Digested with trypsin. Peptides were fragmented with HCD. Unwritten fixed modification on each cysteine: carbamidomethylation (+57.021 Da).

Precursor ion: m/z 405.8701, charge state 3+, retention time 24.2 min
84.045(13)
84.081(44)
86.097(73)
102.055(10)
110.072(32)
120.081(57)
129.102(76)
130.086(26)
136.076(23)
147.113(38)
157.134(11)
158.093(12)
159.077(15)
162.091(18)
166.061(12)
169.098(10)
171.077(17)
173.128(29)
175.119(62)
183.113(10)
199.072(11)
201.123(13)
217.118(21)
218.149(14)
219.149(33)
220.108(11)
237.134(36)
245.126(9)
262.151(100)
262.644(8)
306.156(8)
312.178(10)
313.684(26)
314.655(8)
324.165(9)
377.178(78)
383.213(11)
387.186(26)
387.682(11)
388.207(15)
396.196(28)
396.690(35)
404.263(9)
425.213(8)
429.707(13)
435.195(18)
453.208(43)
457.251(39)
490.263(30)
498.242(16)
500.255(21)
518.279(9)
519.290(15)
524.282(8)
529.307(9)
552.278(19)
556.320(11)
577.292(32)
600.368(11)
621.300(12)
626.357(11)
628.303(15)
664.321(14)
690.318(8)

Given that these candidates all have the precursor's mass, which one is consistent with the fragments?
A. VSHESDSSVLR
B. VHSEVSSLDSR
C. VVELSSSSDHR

Result: B, VHSEVSSLDSR. b and y ion matches: 3 for A, 10 for B and 2 for C.

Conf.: 99%
Assigned peaks:
- 84.045: imm. E-18
- 86.097: imm. L/I
- 102.055: imm. E
- 110.072: imm. H
- 158.093: y1-17
- 175.119: y1
- 237.134: b2
- 245.126: y2-17
- 262.151: y2
- 306.156: b3-18
- 324.165: b3
- 377.178: y3
- 425.213: a4
- 435.195: b4-18
- 453.208: b4
- 490.263: y4
- 524.282: a5
- 552.278: b5
- 577.292: y5
- 621.300: b6-18
- 664.321: y6